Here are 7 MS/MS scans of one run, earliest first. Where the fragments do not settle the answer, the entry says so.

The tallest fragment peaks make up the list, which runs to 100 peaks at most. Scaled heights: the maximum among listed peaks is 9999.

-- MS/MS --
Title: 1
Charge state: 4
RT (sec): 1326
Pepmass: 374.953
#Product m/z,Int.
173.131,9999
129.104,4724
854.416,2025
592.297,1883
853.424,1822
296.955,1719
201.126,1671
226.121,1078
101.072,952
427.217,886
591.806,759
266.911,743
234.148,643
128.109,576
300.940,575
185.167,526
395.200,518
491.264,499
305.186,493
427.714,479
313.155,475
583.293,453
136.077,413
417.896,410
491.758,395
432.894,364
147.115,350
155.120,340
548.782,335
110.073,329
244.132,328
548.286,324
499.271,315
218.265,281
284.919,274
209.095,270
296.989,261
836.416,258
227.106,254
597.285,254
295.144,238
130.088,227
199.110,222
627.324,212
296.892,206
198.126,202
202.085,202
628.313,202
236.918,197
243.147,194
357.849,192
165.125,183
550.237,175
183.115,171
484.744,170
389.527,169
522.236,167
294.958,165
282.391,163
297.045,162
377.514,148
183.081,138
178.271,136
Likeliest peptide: TVLSN[+0.9840]KPEQGHASK
Estimated probability: 85%
Runners-up: TVLSNKPEQ[+0.9840]GHASK (5%)
Localization is not certain.
Mods: deamidation on N5
Theoretical neutral mass: 1495.7631 Da
Intensity explained: 64%
Bonds covered: 10 of 13
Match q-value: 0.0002
What each peak is (best match): imm(Q) = 101.072, imm(H) = 110.073, y1-H2O = 129.104, y1-NH3 = 130.088, y1 = 147.115, a2 = 173.131, b2-H2O = 183.115, internal PE-CO = 199.110, b2 = 201.126, internal PE-H2O = 209.095, internal PE = 227.106, y2 = 234.148, internal N[+0.9840]K = 244.132, y3 = 305.186, y11+++ = 395.200, y8++ = 427.217, y12+++ = 432.894, y9++ = 491.264, y5 = 499.271, y10++ = 548.782, y11-H2O++ = 583.293, y11++ = 592.297, y6 = 627.324, y8 = 853.424

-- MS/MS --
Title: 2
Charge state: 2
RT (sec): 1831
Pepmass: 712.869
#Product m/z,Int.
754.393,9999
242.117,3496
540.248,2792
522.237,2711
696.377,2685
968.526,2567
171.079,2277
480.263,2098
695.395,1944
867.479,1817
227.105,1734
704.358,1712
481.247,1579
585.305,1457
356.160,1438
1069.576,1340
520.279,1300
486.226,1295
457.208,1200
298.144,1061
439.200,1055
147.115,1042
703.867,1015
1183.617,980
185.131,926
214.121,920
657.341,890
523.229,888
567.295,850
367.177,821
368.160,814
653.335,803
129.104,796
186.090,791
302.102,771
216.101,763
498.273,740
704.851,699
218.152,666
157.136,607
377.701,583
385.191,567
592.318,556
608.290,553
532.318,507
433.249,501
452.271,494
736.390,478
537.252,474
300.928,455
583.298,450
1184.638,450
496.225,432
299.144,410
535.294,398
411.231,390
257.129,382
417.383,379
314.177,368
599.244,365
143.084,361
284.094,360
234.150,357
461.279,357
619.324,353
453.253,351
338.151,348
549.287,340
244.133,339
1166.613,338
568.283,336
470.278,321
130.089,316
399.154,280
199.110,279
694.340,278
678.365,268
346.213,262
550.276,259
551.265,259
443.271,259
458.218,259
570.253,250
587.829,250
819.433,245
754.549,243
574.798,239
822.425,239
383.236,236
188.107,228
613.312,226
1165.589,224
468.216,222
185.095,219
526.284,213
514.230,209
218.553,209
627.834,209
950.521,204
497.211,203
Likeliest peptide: [+27.9949]-AAANTTLPHSSGAAK
Estimated probability: 85%
Mods: formylation on the N-terminus
Theoretical neutral mass: 1423.7056 Da
Intensity explained: 55%
Bonds covered: 12 of 14
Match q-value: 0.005
What each peak is: y1-H2O = 129.104, y1-NH3 = 130.089, a2 = 143.084, y1 = 147.115, b2 = 171.079, internal AN = 186.090, internal NT-CO = 188.107, a3 = 214.121, internal NT = 216.101, y2 = 218.152, b3 = 242.117, internal AAN = 257.129, b4-H2O = 338.151, y4 = 346.213, b4 = 356.160, y8++ = 377.701, y5 = 433.249, b5-H2O = 439.200, b5 = 457.208, y6 = 520.279, y11-H2O++ = 526.284, y11++ = 535.294, internal PHSSGA = 537.252, b6-H2O = 540.248, y12++ = 592.318, y13-NH3++ = 619.324, y13++ = 627.834, b7-H2O = 653.335, y7 = 657.341, precursor-H2O++ = 703.867, precursor-NH3++ = 704.358, y8-H2O = 736.390, y8 = 754.393, y9 = 867.479, y10-H2O = 950.521, y10 = 968.526, y11 = 1069.576, y12 = 1183.617

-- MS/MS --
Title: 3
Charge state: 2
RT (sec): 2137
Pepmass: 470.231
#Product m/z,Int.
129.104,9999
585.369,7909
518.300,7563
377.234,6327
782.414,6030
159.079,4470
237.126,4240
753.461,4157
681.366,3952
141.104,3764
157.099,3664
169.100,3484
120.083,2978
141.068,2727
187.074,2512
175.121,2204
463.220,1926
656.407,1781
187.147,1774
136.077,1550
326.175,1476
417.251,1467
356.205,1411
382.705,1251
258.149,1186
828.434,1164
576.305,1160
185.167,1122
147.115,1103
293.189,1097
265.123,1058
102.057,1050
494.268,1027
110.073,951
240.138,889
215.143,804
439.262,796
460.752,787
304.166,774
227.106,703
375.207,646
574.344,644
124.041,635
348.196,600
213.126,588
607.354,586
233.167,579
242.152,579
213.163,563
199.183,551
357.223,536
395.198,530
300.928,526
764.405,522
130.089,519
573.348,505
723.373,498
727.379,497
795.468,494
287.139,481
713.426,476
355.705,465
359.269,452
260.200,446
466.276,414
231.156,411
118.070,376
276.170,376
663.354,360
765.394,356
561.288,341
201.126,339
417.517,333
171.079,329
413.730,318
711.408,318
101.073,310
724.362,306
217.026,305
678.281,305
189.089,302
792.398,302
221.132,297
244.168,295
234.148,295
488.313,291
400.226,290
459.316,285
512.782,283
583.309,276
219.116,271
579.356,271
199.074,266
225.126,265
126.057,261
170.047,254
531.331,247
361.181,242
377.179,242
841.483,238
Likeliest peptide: ESFLN[+0.9840]NSK
Estimated probability: 80%
What each peak is: a1 = 102.057, imm(F) = 120.083, y1-H2O = 129.104, y1-NH3 = 130.089, y1 = 147.115, a2 = 189.089, b2-H2O = 199.074, y2 = 234.148, y3 = 348.196, y4 = 463.220, y5 = 576.305, y6 = 723.373, y7-H2O = 792.398

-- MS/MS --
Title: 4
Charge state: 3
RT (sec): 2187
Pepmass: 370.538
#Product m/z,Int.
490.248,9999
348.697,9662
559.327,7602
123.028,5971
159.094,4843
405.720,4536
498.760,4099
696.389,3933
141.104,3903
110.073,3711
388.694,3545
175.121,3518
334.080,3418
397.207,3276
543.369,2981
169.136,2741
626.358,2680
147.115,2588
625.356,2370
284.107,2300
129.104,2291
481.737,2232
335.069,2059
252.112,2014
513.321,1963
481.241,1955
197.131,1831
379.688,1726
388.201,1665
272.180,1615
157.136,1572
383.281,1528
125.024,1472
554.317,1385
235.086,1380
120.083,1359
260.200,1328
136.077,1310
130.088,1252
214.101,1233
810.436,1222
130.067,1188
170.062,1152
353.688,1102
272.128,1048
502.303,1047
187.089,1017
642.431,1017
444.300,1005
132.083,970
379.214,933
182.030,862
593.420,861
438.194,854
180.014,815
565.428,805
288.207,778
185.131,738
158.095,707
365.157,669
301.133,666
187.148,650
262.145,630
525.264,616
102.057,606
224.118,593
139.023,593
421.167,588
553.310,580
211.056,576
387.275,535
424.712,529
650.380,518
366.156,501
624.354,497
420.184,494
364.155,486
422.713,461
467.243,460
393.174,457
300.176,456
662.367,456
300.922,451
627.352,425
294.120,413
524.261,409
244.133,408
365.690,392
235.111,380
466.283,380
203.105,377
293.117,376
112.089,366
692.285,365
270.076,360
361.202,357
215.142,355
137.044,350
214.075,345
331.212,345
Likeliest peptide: LWNHGS[+27.9949]VIR
Estimated probability: 90%
Mods: formylation on S6
Theoretical neutral mass: 1108.5778 Da
Intensity explained: 40%
Bonds covered: 8 of 8
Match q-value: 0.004
What each peak is: imm(H) = 110.073, imm(R-NH3) = 112.089, y1-NH3 = 158.095, imm(W) = 159.094, y1 = 175.121, internal GS[+27.9949]V = 272.128, a2 = 272.180, y2 = 288.207, b2 = 300.176, y6++ = 348.697, y3 = 387.275, y7-NH3++ = 397.207, y7++ = 405.720, internal WNH = 438.194, y8-NH3++ = 490.248, y8++ = 498.760, y4 = 502.303, y5 = 559.327, y6 = 696.389, y7 = 810.436

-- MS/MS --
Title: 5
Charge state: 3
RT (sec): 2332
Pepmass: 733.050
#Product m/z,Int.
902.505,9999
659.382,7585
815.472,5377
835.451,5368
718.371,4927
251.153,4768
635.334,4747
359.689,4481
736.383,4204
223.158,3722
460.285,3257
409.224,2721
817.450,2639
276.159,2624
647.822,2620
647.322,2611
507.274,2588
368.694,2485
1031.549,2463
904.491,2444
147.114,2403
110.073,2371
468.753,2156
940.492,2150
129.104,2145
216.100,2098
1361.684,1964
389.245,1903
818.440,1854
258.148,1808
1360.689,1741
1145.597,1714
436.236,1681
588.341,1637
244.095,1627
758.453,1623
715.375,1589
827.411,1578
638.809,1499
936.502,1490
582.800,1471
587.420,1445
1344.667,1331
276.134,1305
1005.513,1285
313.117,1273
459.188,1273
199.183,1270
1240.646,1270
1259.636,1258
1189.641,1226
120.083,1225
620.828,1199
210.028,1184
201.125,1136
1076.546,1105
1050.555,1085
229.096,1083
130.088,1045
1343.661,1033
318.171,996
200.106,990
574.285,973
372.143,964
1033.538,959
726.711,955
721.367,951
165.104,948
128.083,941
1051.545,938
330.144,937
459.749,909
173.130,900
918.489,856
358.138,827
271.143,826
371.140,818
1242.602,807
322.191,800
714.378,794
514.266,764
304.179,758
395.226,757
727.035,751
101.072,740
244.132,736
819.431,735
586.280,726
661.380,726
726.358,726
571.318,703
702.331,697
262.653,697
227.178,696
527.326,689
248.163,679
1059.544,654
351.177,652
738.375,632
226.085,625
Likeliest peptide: HIANAQTVTNNESGVAQAIEK via the M+2 peak
Estimated probability: 99%
Mods: none
Theoretical neutral mass: 2194.0978 Da
Intensity explained: 75%
Bonds covered: 19 of 20
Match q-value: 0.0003
What each peak is: imm(Q) = 101.072, imm(H) = 110.073, y1-H2O = 129.104, y1-NH3 = 130.088, y1 = 147.114, internal TV-CO = 173.130, internal AQ = 200.106, internal TV = 201.125, internal TN = 216.100, a2 = 223.158, internal NE-H2O = 226.085, internal NN = 229.096, internal NE = 244.095, internal SGV = 244.132, b2 = 251.153, y2-H2O = 258.148, internal AQA = 271.143, y2 = 276.159, b3-H2O = 304.179, b6++ = 318.171, b3 = 322.191, internal TNN = 330.144, internal NNE = 358.138, b7-H2O++ = 359.689, b7++ = 368.694, y3 = 389.245, b8-H2O++ = 409.224, b4 = 436.236, internal TNNE = 459.188, b9-H2O++ = 459.749, y4 = 460.285, b9++ = 468.753, b5 = 507.274, y5-NH3 = 571.318, b11-NH3++ = 574.285, b11++ = 582.800, y5 = 588.341, b6 = 635.334, b12-NH3++ = 638.809, b12++ = 647.322, b12++ 13C = 647.822, y6 = 659.382, b7-H2O = 718.371, precursor-NH3+++ = 726.711, b7 = 736.383, y7 = 758.453, y8 = 815.472, b8 = 835.451, y9 = 902.505, b9-H2O = 918.489, b9 = 936.502, y10 = 1031.549, b10 = 1050.555, y11 = 1145.597, y12-NH3 = 1242.602, y12 = 1259.636, y13-NH3 = 1343.661, y13-NH3 13C = 1344.667, y13 = 1360.689, y13 13C = 1361.684

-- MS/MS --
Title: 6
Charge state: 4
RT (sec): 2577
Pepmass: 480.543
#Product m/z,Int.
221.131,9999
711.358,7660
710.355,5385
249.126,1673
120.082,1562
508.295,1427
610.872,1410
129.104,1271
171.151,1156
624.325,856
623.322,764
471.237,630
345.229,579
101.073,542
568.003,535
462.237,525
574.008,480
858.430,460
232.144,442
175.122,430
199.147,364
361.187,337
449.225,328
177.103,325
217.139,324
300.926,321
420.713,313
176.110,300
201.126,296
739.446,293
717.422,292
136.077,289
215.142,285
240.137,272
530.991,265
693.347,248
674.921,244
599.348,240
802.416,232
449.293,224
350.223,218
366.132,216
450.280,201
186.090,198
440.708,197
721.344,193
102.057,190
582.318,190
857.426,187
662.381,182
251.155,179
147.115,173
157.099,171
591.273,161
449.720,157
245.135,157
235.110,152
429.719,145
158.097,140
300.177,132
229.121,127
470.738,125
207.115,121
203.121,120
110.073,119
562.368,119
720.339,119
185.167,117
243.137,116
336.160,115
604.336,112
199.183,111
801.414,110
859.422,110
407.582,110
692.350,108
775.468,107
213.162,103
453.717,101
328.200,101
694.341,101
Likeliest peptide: VVELEKPQAIVIPGNRR via the M+1 peak
Estimated probability: 75%
What each peak is: imm(Q) = 101.073, imm(E) = 102.057, y1-NH3 = 158.097, a2 = 171.151, y1 = 175.122, b2 = 199.147, y4-NH3++ = 243.137, y5++ = 300.177, y11+++ = 407.582, y12+++ = 450.280, y14+++ = 530.991, y15+++ = 574.008, y5-NH3 = 582.318, y5 = 599.348, y11++ = 610.872, y12++ = 674.921, y13++ = 739.446

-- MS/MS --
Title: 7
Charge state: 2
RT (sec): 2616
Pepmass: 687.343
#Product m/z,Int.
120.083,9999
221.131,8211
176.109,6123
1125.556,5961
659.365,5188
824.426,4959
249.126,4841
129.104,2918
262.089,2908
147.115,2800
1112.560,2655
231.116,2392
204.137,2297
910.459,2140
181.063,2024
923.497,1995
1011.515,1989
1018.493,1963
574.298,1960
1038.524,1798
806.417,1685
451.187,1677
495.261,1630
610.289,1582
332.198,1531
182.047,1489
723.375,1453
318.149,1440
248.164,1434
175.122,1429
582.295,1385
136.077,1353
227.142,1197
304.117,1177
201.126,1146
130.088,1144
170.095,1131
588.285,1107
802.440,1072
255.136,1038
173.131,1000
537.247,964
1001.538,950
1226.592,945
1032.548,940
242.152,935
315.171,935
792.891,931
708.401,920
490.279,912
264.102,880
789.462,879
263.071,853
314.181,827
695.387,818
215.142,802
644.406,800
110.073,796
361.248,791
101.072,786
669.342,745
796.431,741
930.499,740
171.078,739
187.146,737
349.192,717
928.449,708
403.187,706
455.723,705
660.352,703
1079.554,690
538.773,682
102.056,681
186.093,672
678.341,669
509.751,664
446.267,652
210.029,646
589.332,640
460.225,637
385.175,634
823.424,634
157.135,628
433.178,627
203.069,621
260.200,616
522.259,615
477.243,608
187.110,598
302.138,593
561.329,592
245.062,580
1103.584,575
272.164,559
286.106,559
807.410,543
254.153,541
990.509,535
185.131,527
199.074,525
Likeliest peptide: FTSDVTLS[+27.9949]YQGK
Estimated probability: 80%
Runners-up: FTSDVT[+27.9949]LSYQGK (5%)
Localization is not certain.
What each peak is (best match): imm(Q) = 101.072, imm(F) = 120.083, y1-H2O = 129.104, y1-NH3 = 130.088, imm(Y) = 136.077, y1 = 147.115, internal VT-CO = 173.131, y2-NH3 = 187.110, internal TL-CO = 187.146, internal VT = 201.126, internal SD = 203.069, y2 = 204.137, internal TL = 215.142, a2 = 221.131, b2-H2O = 231.116, b2 = 249.126, internal TSD-H2O = 286.106, internal SDV = 302.138, internal TSD = 304.117, y3-NH3 = 315.171, b3-H2O = 318.149, y3 = 332.198, internal TSDV = 403.187, b4-H2O = 433.178, b4 = 451.187, y4 = 495.261, y5 = 610.289, precursor-H2O++ = 678.341, y6 = 723.375, y7-H2O = 806.417, y7 = 824.426, y8 = 923.497, y9 = 1038.524, y10 = 1125.556

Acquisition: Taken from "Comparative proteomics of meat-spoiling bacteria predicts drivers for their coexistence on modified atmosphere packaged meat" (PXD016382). Sample details: material: bacterial cells; medium: meat simulation medium; time: exponential growth phase. The proteins were cleaved with trypsin. The fragmentation method was HCD, and the measurements were made on Q Exactive HF-X.